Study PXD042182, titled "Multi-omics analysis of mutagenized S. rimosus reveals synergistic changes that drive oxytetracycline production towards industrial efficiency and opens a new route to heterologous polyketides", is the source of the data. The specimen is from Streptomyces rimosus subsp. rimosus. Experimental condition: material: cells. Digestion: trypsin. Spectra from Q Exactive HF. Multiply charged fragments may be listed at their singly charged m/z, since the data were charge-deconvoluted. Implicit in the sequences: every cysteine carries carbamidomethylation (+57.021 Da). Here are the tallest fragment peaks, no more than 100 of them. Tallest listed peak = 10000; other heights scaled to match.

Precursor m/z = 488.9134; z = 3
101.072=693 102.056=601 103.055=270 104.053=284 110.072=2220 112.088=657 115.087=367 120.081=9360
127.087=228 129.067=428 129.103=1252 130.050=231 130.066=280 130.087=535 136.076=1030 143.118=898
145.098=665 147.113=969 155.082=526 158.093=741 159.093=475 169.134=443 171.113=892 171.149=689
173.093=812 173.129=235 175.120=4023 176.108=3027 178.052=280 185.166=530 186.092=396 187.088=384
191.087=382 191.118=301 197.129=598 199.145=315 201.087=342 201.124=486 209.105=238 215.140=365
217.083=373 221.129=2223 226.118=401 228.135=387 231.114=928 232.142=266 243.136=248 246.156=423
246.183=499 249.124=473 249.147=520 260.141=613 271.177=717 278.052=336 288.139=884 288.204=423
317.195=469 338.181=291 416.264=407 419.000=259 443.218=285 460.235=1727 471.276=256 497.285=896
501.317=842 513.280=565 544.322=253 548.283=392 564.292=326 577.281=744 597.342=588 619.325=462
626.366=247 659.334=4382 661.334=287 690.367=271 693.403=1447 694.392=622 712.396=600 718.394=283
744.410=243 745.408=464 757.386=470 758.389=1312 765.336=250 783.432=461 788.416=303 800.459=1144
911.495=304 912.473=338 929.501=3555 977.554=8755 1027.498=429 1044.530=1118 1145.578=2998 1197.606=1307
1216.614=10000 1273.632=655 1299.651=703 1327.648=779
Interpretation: FTATDEALRPMGR
Est. probability: 99%
Modifications: none
Calculated mass: 1463.7191 Da
Error: -0.5 ppm
Bond coverage: 9 of 12
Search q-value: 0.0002
Protein match: DNA gyrase subunit A (gyrA2, A0ABY3Z2N0)
Protein positions: 701-713
Organism: Streptomyces rimosus
Order not fixed by the main ion series: A7-R9, P10-M11
Identified fragments: 102.06 (immonium E), 104.05 (immonium M), 112.09 (immonium R-NH3), 120.08 (immonium F), 145.10 (int TA-CO), 155.08 (int TA-H2O), 158.09 (y1-NH3), 173.09 (int TA), 175.12 (y1), 201.09 (int EA), 217.08 (int TD), 221.13 (a2), 231.11 (b2-H2O), 232.14 (y2), 249.12 (b2), 460.24 (y4), 564.29 (y10-H2O 2+), 659.33 (y12 2+), 712.40 (y6-NH3), 783.43 (y7-NH3), 800.46 (y7), 911.50 (y8-H2O), 912.47 (y8-NH3), 929.50 (y8), 1027.50 (y9-NH3), 1044.53 (y9), 1145.58 (y10), 1216.61 (y11), 1299.65 (y12-H2O)